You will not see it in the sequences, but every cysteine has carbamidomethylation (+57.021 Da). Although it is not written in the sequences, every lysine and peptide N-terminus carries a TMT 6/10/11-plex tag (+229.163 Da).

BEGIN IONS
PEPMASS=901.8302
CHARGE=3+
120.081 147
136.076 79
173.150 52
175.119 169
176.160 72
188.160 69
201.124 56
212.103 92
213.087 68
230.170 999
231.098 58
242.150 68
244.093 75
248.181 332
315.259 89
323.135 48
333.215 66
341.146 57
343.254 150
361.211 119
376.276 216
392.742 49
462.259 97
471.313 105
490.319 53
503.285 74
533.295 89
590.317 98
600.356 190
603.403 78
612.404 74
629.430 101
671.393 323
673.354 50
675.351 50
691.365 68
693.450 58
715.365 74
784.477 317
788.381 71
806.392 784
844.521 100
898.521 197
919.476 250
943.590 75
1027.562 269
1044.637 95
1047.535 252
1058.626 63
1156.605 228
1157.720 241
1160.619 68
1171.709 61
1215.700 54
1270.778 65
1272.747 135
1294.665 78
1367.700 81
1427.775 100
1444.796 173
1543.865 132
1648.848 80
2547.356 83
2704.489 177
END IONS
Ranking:
#1 MTAGTN[+0.9840]IQIVGDDLTVTNPKR (99%)
Elemental formula: C110[13C]8H201N29[15N]2O38S; Calculated monoisotopic mass: 2702.4679 Da; Error: +0.3 ppm; Explained intensity: 49%; Bond coverage: 17 of 20; Precursor neutral mass: 2702.469 Da
Annotation: y1 at 175.119; tag ion at 230.170; a1 at 333.215; b1 at 361.211; b2 at 462.259; b3 at 533.295; b4 at 590.317; y3-NH3 at 612.404; y3 at 629.430; b5-H2O at 673.354; b5 at 691.365; b6-H2O at 788.381; b6 at 806.392; y5 at 844.521; b7 at 919.476; y6 at 943.590; y7 at 1044.637; b8 at 1047.535; y8 at 1157.720; b9 at 1160.619; y9 at 1272.747; y11-NH3 at 1427.775; y11 at 1444.796; y12 at 1543.865

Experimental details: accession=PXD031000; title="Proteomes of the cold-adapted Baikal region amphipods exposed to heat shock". Experimental condition: organism: Gammarus lacustris; material: whole body; mixed conditions: heat shock (24.6 °C, 24 h), control 6 °C before and after exposition, pooled reference. Proteins were proteolysed with trypsin. Instrument: Q Exactive. Processing: isotope clusters collapsed and converted to charge 1; other peaks left as measured.